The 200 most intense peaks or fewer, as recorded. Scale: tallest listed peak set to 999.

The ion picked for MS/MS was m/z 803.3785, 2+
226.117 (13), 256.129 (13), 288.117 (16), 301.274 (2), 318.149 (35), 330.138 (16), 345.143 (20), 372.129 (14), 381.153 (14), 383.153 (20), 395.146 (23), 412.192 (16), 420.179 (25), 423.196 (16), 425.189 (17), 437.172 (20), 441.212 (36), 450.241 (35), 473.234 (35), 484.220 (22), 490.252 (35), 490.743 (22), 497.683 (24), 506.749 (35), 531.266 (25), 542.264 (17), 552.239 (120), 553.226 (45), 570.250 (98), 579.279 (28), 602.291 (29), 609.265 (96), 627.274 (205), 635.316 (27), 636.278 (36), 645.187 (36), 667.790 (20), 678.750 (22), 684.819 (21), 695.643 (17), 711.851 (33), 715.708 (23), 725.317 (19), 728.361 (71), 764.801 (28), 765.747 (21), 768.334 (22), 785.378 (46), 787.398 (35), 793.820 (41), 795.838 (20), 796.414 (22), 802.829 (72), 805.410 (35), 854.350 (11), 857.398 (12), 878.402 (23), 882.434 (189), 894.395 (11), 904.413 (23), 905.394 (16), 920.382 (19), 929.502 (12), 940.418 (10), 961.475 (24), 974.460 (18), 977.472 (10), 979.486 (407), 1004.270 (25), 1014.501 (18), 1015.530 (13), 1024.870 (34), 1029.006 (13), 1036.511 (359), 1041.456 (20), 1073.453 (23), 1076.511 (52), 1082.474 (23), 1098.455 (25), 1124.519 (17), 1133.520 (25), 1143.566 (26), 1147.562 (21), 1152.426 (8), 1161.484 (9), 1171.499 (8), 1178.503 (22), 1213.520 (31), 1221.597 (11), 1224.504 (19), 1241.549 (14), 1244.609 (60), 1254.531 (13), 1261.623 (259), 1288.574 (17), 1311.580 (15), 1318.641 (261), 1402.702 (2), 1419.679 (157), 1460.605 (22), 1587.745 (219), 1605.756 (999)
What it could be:
  GETGPQGPPGPTGPGGDK 0.99
Formula: C67H104N20O26
Precursor error: -0.4 ppm
Intensity explained: 67%
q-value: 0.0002
Protein: Collagen alpha-1(III) chain (COL3A1, P02461)
Position in protein: 612-629
Protein's organism: Homo sapiens
Precursor neutral mass: 1604.742 Da
Cleavage: one end was not made by the enzyme
Order not fixed by the main ion series: G1-E2, P5-Q6, P11-T12, P14-K18
Assignments: 226.117 internal-PQ, 256.129 internal-TGP, 288.117 b3, 345.143 b4, 473.234 y5, 490.252 y11^2+, 552.239 b6-H2O, 553.226 b6-NH3, 570.250 b6, 609.265 b7-H2O, 627.274 b7, 728.361 y8, 785.378 y9, 878.402 b10, 882.434 y10, 961.475 y11-H2O, 979.486 y11, 1036.511 y12, 1076.511 b12, 1133.520 b13, 1147.562 y13-NH3, 1244.609 y14-NH3, 1261.623 y14, 1318.641 y15, 1419.679 y16, 1605.756 precursor

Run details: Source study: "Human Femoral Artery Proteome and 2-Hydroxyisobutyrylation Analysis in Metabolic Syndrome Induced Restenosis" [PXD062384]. Source organism: Homo sapiens. The protease here was trypsin. The mass spectrometer used for acquisition was timsTOF Pro. Fragment peaks have been charge-reduced to 1+ wherever their charge could be determined.